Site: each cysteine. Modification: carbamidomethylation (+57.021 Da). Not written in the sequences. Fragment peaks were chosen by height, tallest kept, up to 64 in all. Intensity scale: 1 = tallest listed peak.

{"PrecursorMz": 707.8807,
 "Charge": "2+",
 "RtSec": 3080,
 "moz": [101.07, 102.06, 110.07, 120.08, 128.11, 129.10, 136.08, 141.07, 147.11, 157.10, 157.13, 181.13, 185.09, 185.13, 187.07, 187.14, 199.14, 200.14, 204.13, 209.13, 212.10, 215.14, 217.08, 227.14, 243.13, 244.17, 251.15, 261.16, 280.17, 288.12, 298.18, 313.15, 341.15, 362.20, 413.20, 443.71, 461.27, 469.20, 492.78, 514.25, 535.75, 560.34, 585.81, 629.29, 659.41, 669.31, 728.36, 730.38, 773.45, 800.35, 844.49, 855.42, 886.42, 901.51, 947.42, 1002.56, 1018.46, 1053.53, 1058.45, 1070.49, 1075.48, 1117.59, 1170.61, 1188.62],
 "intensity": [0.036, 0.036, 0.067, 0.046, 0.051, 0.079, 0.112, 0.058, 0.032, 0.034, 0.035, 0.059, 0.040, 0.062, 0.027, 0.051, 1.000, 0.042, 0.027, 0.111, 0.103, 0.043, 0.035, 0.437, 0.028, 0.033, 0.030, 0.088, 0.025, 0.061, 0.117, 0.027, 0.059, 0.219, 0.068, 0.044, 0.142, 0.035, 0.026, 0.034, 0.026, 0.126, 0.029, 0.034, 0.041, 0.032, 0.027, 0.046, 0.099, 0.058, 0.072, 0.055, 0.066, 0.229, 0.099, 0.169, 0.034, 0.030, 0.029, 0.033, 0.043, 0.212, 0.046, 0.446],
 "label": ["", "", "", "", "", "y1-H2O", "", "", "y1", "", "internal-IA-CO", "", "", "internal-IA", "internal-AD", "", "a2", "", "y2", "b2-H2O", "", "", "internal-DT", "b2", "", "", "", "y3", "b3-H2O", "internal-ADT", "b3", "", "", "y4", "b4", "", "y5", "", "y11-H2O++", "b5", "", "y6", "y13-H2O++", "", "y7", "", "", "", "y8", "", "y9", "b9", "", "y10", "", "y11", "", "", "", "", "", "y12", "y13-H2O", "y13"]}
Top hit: [+42.0106]-AIADTGANVVVTGGK (99%)
Modified residues: acetylation on the N-terminus | Matched intensity: 72% | Backbone bonds with an ion: 13 of 14

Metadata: Derived from Homo sapiens. Experimental condition: strain: A549; material: cells; treatment: TNF-alpha; extract: FLAG-TNF receptor complex pull-down, in-gel digestion; method: SILAC labelling; fraction: 6. Proteolysis was carried out with trypsin. Precursor fragmentation: HCD.